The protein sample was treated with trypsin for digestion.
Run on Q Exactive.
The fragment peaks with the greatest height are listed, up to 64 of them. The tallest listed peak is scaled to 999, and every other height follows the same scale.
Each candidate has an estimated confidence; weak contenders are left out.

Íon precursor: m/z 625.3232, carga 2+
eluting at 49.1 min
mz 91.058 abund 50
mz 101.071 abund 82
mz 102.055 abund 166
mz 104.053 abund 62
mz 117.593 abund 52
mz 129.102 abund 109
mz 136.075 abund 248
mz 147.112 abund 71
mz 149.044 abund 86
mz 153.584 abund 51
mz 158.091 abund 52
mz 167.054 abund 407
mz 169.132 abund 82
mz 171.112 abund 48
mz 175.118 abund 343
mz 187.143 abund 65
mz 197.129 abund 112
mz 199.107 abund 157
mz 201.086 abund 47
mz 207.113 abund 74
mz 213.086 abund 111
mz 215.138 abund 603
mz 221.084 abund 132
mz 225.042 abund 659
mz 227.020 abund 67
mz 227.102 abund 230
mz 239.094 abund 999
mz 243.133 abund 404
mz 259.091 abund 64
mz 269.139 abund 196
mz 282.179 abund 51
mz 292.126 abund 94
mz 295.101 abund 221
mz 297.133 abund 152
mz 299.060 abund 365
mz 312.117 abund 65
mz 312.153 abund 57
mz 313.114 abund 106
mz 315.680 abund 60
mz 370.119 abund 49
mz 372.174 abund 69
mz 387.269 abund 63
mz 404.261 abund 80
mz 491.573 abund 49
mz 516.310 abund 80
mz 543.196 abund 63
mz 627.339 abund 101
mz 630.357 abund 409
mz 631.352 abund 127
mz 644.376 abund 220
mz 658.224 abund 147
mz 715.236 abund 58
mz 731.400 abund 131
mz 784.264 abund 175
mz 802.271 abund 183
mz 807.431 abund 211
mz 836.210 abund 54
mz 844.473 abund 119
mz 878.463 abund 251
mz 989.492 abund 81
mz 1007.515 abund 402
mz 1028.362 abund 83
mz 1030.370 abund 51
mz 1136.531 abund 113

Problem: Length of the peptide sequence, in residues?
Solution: 10 residues.

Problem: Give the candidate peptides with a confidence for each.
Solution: {"IEEAYQEVLR": "confident"}

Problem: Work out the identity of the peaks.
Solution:
- 175.12: y1+
- 387.27: y3+
- 516.31: y4+
- 644.38: y5+
- 807.43: y6+
- 878.46: y7+
- 1007.52: y8+
- 243.13: b2+
- 372.17: b3+
- 158.09: y1-NH3+
- 627.34: y5-NH3+
- 989.49: y8-H2O+
- 215.14: a2+
- 101.07: Imm-Q
- 102.06: Imm-E
- 136.08: Imm-Y

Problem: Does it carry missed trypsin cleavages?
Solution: None were missed.